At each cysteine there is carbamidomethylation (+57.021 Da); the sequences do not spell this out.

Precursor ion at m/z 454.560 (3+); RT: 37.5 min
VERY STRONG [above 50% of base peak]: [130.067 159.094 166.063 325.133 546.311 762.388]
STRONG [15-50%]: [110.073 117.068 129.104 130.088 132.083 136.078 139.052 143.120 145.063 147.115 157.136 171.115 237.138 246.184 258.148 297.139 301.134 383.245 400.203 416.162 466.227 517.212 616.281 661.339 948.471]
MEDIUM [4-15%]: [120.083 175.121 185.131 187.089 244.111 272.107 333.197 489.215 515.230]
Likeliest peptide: [+43.0058]-IAWWTDYHVK (near certain)
Bond coverage: 7 of 9; From protein: Cell cycle control protein 50B (TMEM30B, Q3MIR4); Location: 196-205; Order not shown by the fragments: I1-W3
Peak assignments:
ion	m/z
immonium H	110.073
a1	129.104
y1-NH3	130.088
immonium Y	136.078
y1	147.115
immonium W	159.094
y2	246.184
y3	383.245
int(YHV)	400.203
int(DYH)	416.162
y7-NH3²⁺	466.227
int(DYHV)	515.230
int(TDYH)	517.212
y4	546.311
y5	661.339
y6	762.388
y7	948.471

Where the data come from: Origin (species): Homo sapiens. The fragments were produced by HCD.